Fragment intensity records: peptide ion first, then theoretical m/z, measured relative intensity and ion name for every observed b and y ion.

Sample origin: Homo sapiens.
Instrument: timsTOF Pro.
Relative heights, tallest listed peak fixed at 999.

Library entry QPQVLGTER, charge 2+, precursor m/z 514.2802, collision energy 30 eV
226.12  393 b2
354.18  289 b3
405.21  241 y3
462.23  999 y4
575.31  606 y5
674.38  152 y6
802.44  541 y7
853.44  293 b8

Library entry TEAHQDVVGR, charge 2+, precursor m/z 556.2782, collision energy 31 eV
430.28  692 y4
545.30  999 y5
673.36  456 y6
781.35  526 b7
810.42  911 y7
881.46  666 y8

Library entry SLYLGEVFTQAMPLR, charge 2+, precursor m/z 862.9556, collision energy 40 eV
385.26  726 y3
516.30  461 y4
587.33  999 y5
663.33  147 b6
762.40  293 b7
816.44  280 y7
963.51  217 y8
1062.58  489 y9
1248.64  419 y11

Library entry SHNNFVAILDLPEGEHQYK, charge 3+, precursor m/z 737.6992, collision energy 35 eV
339.14  259 b3
442.22  637 b8++
453.18  374 b4
494.23  432 y8++
498.77  262 b9++
550.77  424 y9++
556.28  409 b10++
575.29  297 y4
600.25  293 b5
664.83  393 y11++
699.32  397 b6
704.34  343 y5
721.37  85 y12++
756.89  417 y13++
761.36  536 y6
770.36  999 b7
883.44  224 b8
890.40  170 y7
987.45  266 y8
996.53  247 b9
1100.54  50 y9
1111.55  316 b10
1215.56  301 y10
1224.64  201 b11
1328.65  204 y11

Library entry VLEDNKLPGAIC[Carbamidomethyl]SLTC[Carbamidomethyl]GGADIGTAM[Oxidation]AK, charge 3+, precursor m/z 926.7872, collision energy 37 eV
365.19  356 y3
436.22  362 y4
457.23  593 b4
537.27  568 y5
571.27  531 b5
584.26  556 y12++
594.29  568 y6
634.78  793 y13++
655.84  649 b12++
699.36  425 b13++
699.37  319 b6
707.38  668 y7
755.90  87 b14++
806.42  687 b15++
812.45  693 b7
822.40  418 y8
909.50  356 b8
914.95  999 b17++
950.46  368 y10
978.98  368 b19++
983.96  799 y20++
1007.48  343 y11
1037.56  618 b10
1040.50  500 y21++
1093.04  649 b21++
1121.55  606 b22++
1150.65  319 b11
1167.51  674 y12
1268.56  300 y13
1283.60  312 y25++
1381.65  250 y14

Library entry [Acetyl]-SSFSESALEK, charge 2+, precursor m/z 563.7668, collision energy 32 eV
276.16  306 y2
364.15  527 b3
389.24  349 y3
451.18  255 b4
460.28  298 y4
547.31  536 y5
667.26  268 b6
676.35  276 y6
763.38  999 y7
910.45  157 y8
997.48  183 y9

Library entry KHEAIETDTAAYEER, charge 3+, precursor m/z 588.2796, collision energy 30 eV
405.21  680 b7++
462.72  792 b8++
579.32  784 b5
596.27  646 y4
667.30  594 y5
708.37  680 b6
738.34  999 y6
839.39  732 y7
924.44  456 b8

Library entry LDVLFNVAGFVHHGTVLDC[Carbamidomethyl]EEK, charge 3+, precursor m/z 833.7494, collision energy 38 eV
328.19  650 b3
397.17  491 y6++
405.20  792 y3
441.27  639 b4
588.34  491 b5
594.27  396 y10++
662.80  526 y11++
702.38  360 b6
793.34  183 y6
801.45  603 b7
849.90  408 y15++
872.49  532 b8
956.45  532 y17++
1029.99  999 y18++
1050.48  284 y9
1076.58  331 b10
1086.53  579 y19++
1187.54  160 y10

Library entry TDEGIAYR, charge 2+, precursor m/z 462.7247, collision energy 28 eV
217.08  77 b2
338.18  49 y2
346.12  41 b3
403.15  86 b4
409.22  467 y3
516.23  63 b5
522.30  148 y4
579.32  698 y5
587.27  33 b6
708.37  999 y6
750.33  71 b7
823.39  543 y7

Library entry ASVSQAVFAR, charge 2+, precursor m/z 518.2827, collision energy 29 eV
246.16  442 y2
258.14  367 b3
345.18  528 b4
393.22  565 y3
492.29  223 y4
563.33  999 y5
691.39  735 y6
778.42  640 y7
877.49  256 y8
964.52  665 y9

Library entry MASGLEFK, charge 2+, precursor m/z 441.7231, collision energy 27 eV
294.18  999 y2
423.22  598 y3
536.31  285 y4
593.33  418 y5
680.36  610 y6
751.40  372 y7

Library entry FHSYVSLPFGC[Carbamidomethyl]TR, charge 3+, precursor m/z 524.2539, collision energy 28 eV
285.13  802 b2
369.17  444 y6++
372.17  521 b3
425.72  999 y7++
493.22  606 y4
634.30  154 b5
640.29  376 y5
721.33  606 b6
737.34  990 y6

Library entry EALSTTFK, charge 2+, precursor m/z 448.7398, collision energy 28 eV
294.18  544 y2
395.23  627 y3
496.28  692 y4
502.25  999 b5
603.30  538 b6

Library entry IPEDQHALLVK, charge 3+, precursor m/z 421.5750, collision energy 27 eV
246.18  725 y2
359.27  422 y3
404.76  548 y7++
455.21  348 b4
462.27  999 y8++
472.35  485 y4
526.79  697 y9++
543.39  548 y5
575.32  748 y10++
720.33  365 b6
791.37  166 b7
904.45  417 b8
1052.57  137 y9